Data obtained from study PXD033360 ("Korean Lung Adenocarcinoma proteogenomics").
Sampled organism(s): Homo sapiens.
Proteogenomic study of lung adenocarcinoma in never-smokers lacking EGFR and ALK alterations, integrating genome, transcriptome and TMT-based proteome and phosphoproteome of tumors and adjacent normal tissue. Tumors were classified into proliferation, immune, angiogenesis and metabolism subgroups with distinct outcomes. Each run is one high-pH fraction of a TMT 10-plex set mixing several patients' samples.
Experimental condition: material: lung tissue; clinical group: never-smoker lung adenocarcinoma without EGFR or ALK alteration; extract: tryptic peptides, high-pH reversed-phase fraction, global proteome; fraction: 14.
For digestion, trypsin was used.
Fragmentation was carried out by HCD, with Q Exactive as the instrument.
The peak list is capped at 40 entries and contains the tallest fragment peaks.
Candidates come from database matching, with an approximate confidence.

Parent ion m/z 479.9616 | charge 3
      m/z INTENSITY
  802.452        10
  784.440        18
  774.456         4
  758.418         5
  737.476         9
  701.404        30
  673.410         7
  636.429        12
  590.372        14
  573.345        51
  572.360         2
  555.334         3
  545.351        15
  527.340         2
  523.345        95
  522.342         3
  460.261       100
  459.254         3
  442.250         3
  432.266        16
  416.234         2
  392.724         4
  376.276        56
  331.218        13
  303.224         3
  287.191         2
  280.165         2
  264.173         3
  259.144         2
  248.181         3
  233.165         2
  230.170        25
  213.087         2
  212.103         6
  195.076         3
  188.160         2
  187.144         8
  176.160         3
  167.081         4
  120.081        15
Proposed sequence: (+229.16)-TEIQTLFK(+229.16)
Estimated confidence: 0.99
Modified residues: a TMT 6/10/11-plex tag on the N-terminus and a TMT 6/10/11-plex tag on K8 | Elemental formula: C61[13C]8H114N12[15N]2O18 | Calculated monoisotopic mass: 1436.8645 Da | Precursor mass error: -1.0 ppm | Protein match: ADP-ribosylation factor GTPase-activating protein 2 (ARFGAP2, Q8N6H7) | Protein positions: 8-15 | Organism: Homo sapiens | Order not fixed by the main ion series: none
Assignments: y1 376.276, y2 523.345, y3 636.429, y4 737.476, b1 331.218, b2 460.261, b3 573.345, b4 701.404, b5 802.452, b2-H2O 442.250, b3-H2O 555.334, b5-H2O 784.440, a1 303.224, a2 432.266, a3 545.351, a4 673.410, a5 774.456, immonium F 120.081, tag ion 230.170